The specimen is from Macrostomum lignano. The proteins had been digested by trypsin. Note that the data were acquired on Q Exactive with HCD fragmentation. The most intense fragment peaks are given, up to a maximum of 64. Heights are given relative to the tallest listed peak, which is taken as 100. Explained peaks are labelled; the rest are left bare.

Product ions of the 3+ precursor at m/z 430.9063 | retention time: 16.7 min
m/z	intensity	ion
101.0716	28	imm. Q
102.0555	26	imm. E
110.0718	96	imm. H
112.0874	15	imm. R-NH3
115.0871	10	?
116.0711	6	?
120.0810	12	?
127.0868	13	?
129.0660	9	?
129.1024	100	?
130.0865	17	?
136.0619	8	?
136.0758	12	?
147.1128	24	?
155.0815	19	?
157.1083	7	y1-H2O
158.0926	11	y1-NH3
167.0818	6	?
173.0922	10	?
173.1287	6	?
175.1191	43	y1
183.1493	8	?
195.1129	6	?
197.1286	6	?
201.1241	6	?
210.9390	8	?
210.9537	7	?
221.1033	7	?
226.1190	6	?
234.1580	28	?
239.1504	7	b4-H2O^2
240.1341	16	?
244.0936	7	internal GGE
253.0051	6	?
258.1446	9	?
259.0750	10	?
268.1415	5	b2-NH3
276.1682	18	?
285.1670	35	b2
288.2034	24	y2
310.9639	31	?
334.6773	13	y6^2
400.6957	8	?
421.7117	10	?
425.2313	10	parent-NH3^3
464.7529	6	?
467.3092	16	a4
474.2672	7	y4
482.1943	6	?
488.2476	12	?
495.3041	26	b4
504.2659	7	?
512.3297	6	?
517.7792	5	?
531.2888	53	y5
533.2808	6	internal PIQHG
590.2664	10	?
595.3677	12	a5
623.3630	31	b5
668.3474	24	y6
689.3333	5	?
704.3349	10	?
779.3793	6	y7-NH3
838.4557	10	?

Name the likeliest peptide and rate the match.
RQPIQHGGELR - secure, 99%

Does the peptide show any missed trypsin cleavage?
1 skipped, after R1.